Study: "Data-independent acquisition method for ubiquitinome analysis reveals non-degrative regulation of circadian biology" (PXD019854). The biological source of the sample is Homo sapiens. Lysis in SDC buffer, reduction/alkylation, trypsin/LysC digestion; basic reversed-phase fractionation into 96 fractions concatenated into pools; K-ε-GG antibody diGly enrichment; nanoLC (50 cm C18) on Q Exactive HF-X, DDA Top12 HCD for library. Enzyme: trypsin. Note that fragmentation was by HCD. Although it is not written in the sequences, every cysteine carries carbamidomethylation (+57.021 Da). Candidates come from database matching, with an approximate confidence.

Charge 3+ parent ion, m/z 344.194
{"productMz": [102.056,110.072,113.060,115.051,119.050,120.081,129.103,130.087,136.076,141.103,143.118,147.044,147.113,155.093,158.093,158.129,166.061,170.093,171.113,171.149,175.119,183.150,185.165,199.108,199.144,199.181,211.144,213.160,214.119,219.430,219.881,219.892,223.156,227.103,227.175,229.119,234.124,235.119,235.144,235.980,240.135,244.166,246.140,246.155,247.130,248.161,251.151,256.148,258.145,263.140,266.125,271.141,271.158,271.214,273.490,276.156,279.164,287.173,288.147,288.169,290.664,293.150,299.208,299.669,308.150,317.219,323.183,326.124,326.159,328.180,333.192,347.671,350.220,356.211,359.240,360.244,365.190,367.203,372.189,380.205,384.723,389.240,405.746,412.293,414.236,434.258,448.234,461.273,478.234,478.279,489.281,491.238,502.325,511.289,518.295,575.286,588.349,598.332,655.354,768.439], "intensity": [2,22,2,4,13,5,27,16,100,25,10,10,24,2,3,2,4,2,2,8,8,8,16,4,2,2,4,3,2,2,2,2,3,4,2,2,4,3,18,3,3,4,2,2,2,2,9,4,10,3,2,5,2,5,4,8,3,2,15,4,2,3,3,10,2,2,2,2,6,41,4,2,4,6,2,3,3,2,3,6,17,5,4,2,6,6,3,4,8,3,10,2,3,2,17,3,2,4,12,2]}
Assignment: YVLHK(+114.04)EK
Probability correct: 99%
Other candidates: none in contention
Modifications: a diglycine remnant of ubiquitin on K5; Intensity explained: 54%; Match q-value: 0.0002; Protein match: Extracellular matrix organizing protein FRAS1 (FRAS1, Q86XX4); Protein positions: 2517-2523; Protein's organism: Homo sapiens; Neutral mass: 1029.560 Da; Residues whose order the peaks leave open: none
Explained peaks:
* 102.056 = immonium E
* 110.072 = immonium H
* 129.103 = y1-H2O
* 130.087 = y1-NH3
* 136.076 = immonium Y
* 147.113 = y1
* 185.165 = internal-VL-CO
* 213.160 = internal-VL
* 223.156 = internal-LH-CO
* 235.144 = a2
* 251.151 = internal-LH
* 258.145 = y2-H2O
* 263.140 = b2
* 276.156 = y2
* 328.180 = y4(2+)
* 350.220 = internal-VLH
* 372.189 = internal-K(+114.04)E
* 380.205 = internal-HK(+114.04)
* 384.723 = y5(2+)
* 434.258 = y6(2+)
* 518.295 = y3
* 655.354 = y4
* 768.439 = y5